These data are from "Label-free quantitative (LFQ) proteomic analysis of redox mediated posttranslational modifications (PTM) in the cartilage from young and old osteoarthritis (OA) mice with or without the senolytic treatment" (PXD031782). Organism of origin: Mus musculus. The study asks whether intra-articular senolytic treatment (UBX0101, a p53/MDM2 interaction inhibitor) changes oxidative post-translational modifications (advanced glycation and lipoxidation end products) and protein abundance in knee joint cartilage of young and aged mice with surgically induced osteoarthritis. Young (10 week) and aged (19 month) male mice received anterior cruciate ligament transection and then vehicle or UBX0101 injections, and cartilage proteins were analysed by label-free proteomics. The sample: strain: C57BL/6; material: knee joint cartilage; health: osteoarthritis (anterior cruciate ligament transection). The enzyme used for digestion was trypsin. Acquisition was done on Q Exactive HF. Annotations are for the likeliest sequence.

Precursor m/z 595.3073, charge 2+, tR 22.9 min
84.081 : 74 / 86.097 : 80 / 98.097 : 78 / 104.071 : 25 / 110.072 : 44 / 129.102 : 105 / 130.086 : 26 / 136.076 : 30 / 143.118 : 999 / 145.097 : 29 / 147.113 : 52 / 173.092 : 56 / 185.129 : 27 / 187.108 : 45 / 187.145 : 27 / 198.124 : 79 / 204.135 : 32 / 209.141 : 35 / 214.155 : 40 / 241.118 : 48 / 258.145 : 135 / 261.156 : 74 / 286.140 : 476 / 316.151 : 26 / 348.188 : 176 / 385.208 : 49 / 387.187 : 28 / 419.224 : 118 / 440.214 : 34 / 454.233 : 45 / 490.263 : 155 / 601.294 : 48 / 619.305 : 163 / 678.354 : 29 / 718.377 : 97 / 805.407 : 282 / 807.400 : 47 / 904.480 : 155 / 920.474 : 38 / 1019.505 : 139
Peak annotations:
mz,ion
147.113,y1 +K
204.135,y2 +G
261.156,y3 +G
348.188,y4 +S
419.224,y5 +A
490.263,y6 +A
619.305,y7 +E
718.377,y8 +V
805.407,y9 +S
904.480,y10 +V
1019.505,y11 +D
286.140,b2 +[Carbamidomethyl]-ID
385.208,b3 +V
129.102,y1-H2O
130.086,y1-NH3
187.108,y2-NH3
601.294,y7-H2O
454.233,b4-H2O
143.118,a1
258.145,a2
316.151,internal SVE
387.187,internal SVEA
84.081,imm K-NH3
86.097,imm L/I
Best candidate: [Carbamidomethyl]-IDVSVEAASGGK - 0.85
Elemental formula: C49H84N14O20
Calculated monoisotopic mass: 1188.5986 Da
Explained intensity: 84%
Protein: Dihydrolipoyl dehydrogenase, mitochondrial (Dld, O08749)
Protein positions: 289-300
Precursor neutral mass: 1188.600 Da